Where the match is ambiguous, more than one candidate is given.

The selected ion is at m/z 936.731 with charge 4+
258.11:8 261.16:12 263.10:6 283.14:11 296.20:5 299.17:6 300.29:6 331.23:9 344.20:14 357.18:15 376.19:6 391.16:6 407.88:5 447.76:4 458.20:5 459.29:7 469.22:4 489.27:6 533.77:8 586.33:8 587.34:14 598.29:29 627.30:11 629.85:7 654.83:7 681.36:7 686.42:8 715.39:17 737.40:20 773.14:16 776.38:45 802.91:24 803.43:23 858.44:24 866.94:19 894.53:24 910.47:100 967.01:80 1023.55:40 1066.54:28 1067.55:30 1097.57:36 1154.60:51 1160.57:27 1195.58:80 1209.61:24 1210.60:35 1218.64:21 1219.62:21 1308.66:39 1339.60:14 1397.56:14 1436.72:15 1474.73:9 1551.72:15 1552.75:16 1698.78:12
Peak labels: 910.47: y16^2, 967.01: y17^2, 1195.58: b10, 1154.60: y20^2, 776.38: b13^2, 1023.55: y18^2, 1308.66: b11, 1067.55: y27^3, 598.29: b10^2, 1066.54: b9, 894.53: y8, 802.91: y14^2, 858.44: y15-17^2, 1209.61: y21-18^2, 1218.64: y21^2, 737.40: y13^2, 866.94: y15^2, 357.18: internal-LQD, 1436.72: b12, 344.20: b3, 587.34: y5, 261.16: internal-FL, 331.23: y3, 533.77: b9^2, 686.42: y6, 258.11: internal-QE, 459.29: y4, 654.83: b11^2, 629.85: y11^2, 489.27: internal-DFLL, 376.19: internal-DFL, 391.16: internal-QDF, 263.10: internal-DF, 469.22: internal-MLSH, 447.76: y8^2
Top hit: VIMLSHQEQELQDFLLSQMSQHQVHAVQQLAK
Confidence: 0.99
Chemical formula: C163H263N47O50S2; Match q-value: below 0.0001; From protein: Mediator of RNA polymerase II transcription subunit 17 (Med17, Q8VCD5); Residues: 509-540; Neutral mass: 3742.895 Da; Order not fixed by the main ion series: V1-M3, L4-S5, H6-Q9, S20-Q21, H22-V24, H25-A26, L30-K32

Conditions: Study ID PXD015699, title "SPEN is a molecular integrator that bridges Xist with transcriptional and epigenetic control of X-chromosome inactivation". Biological source: Mus musculus. Sample details: material: nuclear extract; extract: GFP-trap immunoprecipitate. Proteins were proteolysed with trypsin. For these measurements the instrument was Q Exactive HF-X and fragmentation was done by HCD.